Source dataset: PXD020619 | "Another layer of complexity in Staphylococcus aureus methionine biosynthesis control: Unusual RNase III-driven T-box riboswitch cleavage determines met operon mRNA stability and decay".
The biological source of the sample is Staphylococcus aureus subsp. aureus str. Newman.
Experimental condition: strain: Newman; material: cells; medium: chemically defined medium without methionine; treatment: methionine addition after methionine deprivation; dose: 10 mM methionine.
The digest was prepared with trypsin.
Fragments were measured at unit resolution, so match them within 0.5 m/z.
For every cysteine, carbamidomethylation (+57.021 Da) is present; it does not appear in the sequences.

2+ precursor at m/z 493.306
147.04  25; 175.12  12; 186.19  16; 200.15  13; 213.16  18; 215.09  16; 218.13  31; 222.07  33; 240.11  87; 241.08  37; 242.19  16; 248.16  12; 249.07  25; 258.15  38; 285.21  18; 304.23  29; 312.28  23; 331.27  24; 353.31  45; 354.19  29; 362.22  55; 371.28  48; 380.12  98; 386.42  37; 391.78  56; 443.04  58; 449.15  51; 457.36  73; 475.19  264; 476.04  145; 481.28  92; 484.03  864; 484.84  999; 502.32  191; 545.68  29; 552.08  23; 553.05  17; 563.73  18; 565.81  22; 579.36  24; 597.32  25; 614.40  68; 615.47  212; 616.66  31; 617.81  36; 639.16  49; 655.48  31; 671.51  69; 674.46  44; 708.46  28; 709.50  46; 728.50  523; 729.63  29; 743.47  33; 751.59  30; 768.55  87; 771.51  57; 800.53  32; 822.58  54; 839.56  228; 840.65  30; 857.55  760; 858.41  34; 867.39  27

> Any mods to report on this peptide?
No reportable modification.

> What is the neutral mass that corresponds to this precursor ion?
Applying (m/z − 1.00728) × 2 yields 984.597 Da.

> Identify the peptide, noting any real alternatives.
KELIGNIAK (confidence 0.99)

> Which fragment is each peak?
218.13 [y2]; 331.27 [y3]; 502.32 [y5]; 615.47 [y6]; 728.50 [y7]; 857.55 [y8]; 258.15 [b2]; 371.28 [b3]; 655.48 [b6]; 768.55 [b7]; 839.56 [b8]; 200.15 [y2-H2O]; 240.11 [b2-H2O]; 353.31 [b3-H2O]; 822.58 [b8-NH3]; 484.03 [precursor-H2O 2+]; 616.66 [y6 13C]; 729.63 [y7 13C]; 840.65 [b8 13C]; 858.41 [y8 13C]

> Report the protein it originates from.
Alpha-acetolactate synthase (alsS, A0A0H3KI69), residues 314 to 322.

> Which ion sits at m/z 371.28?
m/z: 371.28 | Ion: b3 | Description: the first 3 residues (KEL), charge 1+

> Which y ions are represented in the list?
y2, y3, y5, y6, y7 and y8.

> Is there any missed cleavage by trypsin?
The missed-cleavage count is 1, with no cut after K1.